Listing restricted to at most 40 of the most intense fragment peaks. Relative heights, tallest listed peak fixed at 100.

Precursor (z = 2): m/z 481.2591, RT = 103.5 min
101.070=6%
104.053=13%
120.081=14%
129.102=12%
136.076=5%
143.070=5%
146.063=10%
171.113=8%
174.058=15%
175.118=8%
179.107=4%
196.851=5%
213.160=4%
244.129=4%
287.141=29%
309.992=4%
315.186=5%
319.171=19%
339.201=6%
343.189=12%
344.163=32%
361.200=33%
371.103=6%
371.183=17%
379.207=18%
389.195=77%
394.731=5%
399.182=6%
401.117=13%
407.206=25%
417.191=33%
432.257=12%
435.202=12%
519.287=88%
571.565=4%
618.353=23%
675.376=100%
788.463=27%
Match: (ac)-MLGVSLGSR - very strong
Elemental formula: C40H72N12O13S
Monoisotopic mass: 960.5063 Da
Mass error: -2.7 ppm
Intensity explained: 55%
Cleavages seen: 7 of 8
Source protein: Oligoribonuclease, mitochondrial (Rexo2, G3I230)
Protein's organism: Cricetulus griseus
Precursor neutral mass: 960.504 Da
Order taken from the database: G7-S8
Annotated peaks:
| m/z | ion |
|---|---|
| 104.05 | imm(M) |
| 146.06 | a(1) |
| 171.11 | internal-LG |
| 174.06 | b(1) |
| 175.12 | y(1) |
| 244.13 | internal-GVS |
| 287.14 | b(2) |
| 319.17 | y(3) |
| 344.16 | b(3) |
| 394.73 | y(8)^2 |
| 432.26 | y(4) |
| 519.29 | y(5) |
| 618.35 | y(6) |
| 675.38 | y(7) |
| 788.46 | y(8) |

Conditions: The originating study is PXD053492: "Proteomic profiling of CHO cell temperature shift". The sample originates from Cricetulus griseus. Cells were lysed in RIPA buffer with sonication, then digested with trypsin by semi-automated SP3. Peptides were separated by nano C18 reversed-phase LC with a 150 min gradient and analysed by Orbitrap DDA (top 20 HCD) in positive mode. The sample: strain: CHO-K1 (monoclonal antibody producing); material: cells; medium: SFM-II; treatment: temperature shift to 31 °C. Digested with trypsin. Note that the data were acquired on Orbitrap Eclipse with HCD fragmentation.